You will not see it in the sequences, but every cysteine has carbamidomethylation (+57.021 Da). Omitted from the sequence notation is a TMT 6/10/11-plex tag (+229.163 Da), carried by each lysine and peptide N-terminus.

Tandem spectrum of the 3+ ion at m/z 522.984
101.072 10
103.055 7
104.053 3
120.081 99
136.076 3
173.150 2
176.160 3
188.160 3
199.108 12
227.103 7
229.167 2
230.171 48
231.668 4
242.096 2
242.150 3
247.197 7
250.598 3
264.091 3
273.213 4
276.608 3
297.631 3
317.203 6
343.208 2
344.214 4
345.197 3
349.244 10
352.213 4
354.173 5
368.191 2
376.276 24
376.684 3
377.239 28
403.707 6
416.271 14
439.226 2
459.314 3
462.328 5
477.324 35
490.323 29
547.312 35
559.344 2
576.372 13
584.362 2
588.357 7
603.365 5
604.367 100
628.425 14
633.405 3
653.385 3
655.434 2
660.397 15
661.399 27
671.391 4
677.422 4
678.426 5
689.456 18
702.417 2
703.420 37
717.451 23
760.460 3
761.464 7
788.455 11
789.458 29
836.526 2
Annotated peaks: 120.081 imm(F) | 199.108 internal PE-CO | 227.103 internal PE | 230.171 intact tag | 343.208 y4-H2O^2 | 349.244 a1 | 352.213 y4^2 | 376.276 y1 | 377.239 b1 | 459.314 y2-H2O | 462.328 a2 | 477.324 y2 | 490.323 b2 | 576.372 a3 | 588.357 y3-H2O | 604.367 b3 | 689.456 a4 | 703.420 y4 | 717.451 b4
Matches:
#1 FINLFPETK 99%
PTMs: only the fixed ones | Molecular formula: C70[13C]8H121N13[15N]2O18 | Calculated mass: 1565.9223 Da | Share of listed intensity explained: 64% | Backbone bonds with an ion: 7 of 8 | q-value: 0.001 | Source protein: AP-2 complex subunit alpha-1 (Ap2a1, P17426) | Residues: 548-556 | Neutral mass: 1565.930 Da | Order not fixed by the main ion series: P6-E7

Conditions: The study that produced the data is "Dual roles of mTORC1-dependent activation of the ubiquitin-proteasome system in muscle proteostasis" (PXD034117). Source organism: Mus musculus. Peptides were produced with trypsin as the protease. The peptides were measured on Q Exactive HF.